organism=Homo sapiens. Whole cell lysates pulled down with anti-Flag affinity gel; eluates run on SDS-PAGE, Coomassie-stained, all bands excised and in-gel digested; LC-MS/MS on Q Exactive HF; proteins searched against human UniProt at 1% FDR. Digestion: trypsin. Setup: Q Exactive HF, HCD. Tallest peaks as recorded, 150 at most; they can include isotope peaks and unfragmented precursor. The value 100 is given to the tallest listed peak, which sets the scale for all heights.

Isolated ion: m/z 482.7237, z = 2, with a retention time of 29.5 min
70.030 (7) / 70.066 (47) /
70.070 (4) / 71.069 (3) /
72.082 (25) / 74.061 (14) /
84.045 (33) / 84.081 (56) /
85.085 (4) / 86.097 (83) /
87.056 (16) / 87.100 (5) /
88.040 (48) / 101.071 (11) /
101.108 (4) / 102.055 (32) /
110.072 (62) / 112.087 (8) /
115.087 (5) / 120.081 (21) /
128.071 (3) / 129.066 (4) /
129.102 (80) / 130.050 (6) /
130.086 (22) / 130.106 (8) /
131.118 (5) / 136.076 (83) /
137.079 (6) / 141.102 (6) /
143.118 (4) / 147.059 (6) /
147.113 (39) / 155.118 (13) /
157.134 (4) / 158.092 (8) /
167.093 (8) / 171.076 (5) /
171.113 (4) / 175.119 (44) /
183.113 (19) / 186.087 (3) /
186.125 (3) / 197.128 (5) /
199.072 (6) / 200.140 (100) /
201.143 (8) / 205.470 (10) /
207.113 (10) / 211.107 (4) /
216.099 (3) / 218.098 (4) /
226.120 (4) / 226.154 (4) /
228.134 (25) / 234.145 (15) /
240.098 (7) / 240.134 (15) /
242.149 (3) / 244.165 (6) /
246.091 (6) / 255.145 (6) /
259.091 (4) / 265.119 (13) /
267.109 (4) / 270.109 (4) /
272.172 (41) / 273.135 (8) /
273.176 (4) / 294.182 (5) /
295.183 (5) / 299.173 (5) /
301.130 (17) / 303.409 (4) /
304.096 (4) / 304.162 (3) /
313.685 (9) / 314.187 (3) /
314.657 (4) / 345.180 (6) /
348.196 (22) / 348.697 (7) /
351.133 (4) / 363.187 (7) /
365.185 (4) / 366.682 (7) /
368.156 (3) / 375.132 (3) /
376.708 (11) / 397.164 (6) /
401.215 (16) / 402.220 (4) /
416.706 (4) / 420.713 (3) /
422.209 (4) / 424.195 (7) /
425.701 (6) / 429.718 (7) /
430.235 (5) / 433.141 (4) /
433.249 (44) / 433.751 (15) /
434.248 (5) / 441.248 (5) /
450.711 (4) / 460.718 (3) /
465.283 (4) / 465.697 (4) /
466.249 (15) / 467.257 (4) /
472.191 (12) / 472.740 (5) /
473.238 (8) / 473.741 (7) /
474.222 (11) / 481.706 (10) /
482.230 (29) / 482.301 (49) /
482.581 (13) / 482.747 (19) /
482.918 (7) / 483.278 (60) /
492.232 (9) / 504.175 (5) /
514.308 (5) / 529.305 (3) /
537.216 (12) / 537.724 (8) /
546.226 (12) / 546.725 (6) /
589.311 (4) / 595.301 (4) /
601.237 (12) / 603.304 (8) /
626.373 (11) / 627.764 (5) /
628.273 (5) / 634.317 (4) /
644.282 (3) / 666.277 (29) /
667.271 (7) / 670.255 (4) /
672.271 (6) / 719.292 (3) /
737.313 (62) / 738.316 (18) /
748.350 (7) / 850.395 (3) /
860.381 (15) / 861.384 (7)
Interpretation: NLAC(pam)EESK (probable)
Molecular formula: C38H65N11O16S; Calculated mass: 963.4331 Da; Precursor error: -0.3 ppm; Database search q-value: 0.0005; Protein match: Structural maintenance of chromosomes protein 2 (SMC2, O95347); Position in protein: 323-330; Taxon: Homo sapiens; Observed mass: 963.433 Da; Residues whose order the peaks leave open: none
Annotation: 147.113 y1 +K, 234.145 y2 +S, 363.187 y3 +E, 492.232 y4 +E, 666.277 y5 +C(pam), 737.313 y6 +A, 850.395 y7 +L, 425.701 y7(2+), 228.134 b2 +NL, 299.173 b3 +A, 129.102 y1-H2O, 130.086 y1-NH3, 345.180 y3-H2O, 474.222 y4-H2O, 211.107 b2-NH3, 87.056 a1, 200.140 a2, 375.132 internal AC(pam)E, 433.141 internal C(pam)EE, 504.175 internal AC(pam)EE, 84.045 immonium E-H2O, 84.081 immonium K-NH3, 86.097 immonium L/I, 101.108 immonium K, 102.055 immonium E, 85.085 immonium K-NH3 iso1, 87.100 immonium L/I iso1, 130.106 y1-H2O iso1, 201.143 a2 iso1, 738.316 y6 iso1